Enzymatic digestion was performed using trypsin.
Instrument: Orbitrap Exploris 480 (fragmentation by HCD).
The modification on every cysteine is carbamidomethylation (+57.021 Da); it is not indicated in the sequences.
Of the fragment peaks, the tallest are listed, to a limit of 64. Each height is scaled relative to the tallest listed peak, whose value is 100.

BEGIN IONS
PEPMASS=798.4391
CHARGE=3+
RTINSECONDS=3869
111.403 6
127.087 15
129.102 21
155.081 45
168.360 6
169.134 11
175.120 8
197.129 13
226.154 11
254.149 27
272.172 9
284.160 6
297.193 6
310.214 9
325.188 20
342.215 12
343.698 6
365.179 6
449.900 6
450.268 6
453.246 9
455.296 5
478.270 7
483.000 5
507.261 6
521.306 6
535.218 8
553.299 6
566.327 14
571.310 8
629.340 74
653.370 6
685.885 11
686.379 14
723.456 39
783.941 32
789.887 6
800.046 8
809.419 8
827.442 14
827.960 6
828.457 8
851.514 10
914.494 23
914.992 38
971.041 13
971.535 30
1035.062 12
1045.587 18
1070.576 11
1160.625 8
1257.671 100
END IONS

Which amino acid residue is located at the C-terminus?
The residue is arginine (R).

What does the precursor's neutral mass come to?
Computed: 2392.295 Da. Method: (m/z − 1.00728) × 3.

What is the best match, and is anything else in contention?
GPVAQLSSSPVLPN(deam)GHQPLLQPR (firm, 98%)

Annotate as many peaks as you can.
175.120 = y1, 272.172 = y2, 723.456 = y6, 851.514 = y7, 1045.587 = y9, 1160.625 = y10, 1257.671 = y11, 629.340 = y11²⁺, 685.885 = y12²⁺, 783.941 = y14²⁺, 914.494 = y17²⁺, 971.041 = y18²⁺, 1035.062 = y19²⁺, 1070.576 = y20²⁺, 155.081 = b2, 254.149 = b3, 325.188 = b4, 453.246 = b5, 566.327 = b6, 653.370 = b7, 827.442 = b9, 971.535 = y8-NH3, 809.419 = b9-H2O, 127.087 = a2, 226.154 = a3, 297.193 = a4, 169.134 = internal-PV-CO, 197.129 = internal-PV, 284.160 = internal-SPV, 310.214 = internal-PVL, 914.992 = y17²⁺ isotope

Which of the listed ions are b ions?
b2, b3, b4, b5, b6, b7 and b9.